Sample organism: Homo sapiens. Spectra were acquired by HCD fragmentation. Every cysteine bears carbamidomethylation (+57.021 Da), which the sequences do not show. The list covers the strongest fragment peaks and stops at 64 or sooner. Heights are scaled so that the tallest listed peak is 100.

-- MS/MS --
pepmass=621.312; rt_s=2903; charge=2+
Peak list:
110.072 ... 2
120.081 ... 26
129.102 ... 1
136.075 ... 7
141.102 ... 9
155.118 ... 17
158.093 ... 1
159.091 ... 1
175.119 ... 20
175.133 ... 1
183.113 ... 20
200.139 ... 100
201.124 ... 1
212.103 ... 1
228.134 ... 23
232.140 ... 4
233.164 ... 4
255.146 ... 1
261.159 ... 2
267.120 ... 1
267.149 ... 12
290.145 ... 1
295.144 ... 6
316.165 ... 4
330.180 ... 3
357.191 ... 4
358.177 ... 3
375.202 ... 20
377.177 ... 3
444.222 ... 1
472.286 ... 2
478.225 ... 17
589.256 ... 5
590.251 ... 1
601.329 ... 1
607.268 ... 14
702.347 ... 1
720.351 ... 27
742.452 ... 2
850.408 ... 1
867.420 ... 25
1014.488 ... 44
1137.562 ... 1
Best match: NIFFLETSDR
Posterior probability: 0.99
PTMs: none | Chemical formula: C56H84N14O18 | Share of listed intensity explained: 81% | Backbone bonds with an ion: 8 of 9 | Protein: Lactosylceramide 4-alpha-galactosyltransferase (A4GALT, Q9NPC4) | Location: 78-87 | Species: Homo sapiens | Residues the ladder does not order: N1-I2
Ions assigned: a2 200.139 | y8 1014.488 | y6 720.351 | Imm-F 120.081 | y7 867.420 | b2 228.134 | b3 375.202 | y1 175.119 | y4 478.225 | y5 607.268 | internal-FF-CO 267.149 | internal-FF 295.144 | y5-H2O 589.256 | b3-H2O 357.191 | internal-IF-CO 233.164 | y3 377.177 | b3-NH3 358.177 | internal-IF 261.159 | y1-NH3 158.093 | y2 290.145 | y6-H2O 702.347